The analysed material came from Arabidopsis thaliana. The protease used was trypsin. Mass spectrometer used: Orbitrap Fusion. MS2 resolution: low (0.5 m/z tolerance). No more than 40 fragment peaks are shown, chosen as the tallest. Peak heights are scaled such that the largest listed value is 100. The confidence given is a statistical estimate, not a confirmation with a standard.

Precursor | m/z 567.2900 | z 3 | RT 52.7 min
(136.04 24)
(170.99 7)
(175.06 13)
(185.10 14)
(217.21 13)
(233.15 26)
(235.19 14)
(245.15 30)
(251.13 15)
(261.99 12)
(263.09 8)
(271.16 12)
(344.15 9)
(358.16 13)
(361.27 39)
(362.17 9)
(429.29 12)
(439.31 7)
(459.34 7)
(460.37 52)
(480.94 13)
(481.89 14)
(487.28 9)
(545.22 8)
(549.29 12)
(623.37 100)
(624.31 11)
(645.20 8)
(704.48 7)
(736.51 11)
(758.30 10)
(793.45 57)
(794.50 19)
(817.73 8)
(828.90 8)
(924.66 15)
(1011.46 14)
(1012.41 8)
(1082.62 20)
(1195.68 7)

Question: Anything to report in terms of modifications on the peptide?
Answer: The answer is no.

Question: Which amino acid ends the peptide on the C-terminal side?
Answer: Arginine, i.e. R.

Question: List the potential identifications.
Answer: EMPFIASMGIYVVSR
Probability correct: 0.99

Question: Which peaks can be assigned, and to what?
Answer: 136.04 = imm(Y), 175.06 = y1, 233.15 = a2, 245.15 = y2-NH3, 261.99 = y2, 344.15 = y3-NH3, 358.16 = b3, 361.27 = y3, 362.17 = y3 isotope, 460.37 = y4, 487.28 = b4-H2O, 623.37 = y5, 624.31 = y5 isotope, 736.51 = y6, 758.30 = b7-H2O, 793.45 = y7, 794.50 = y7 isotope, 924.66 = y8, 1011.46 = y9, 1012.41 = y9 isotope, 1082.62 = y10, 1195.68 = y11

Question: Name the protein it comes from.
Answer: Glucose-1-phosphate adenylyltransferase small subunit, chloroplastic (APS1, P55228), residues 292 to 306 (other genes whose proteins hold it: 2).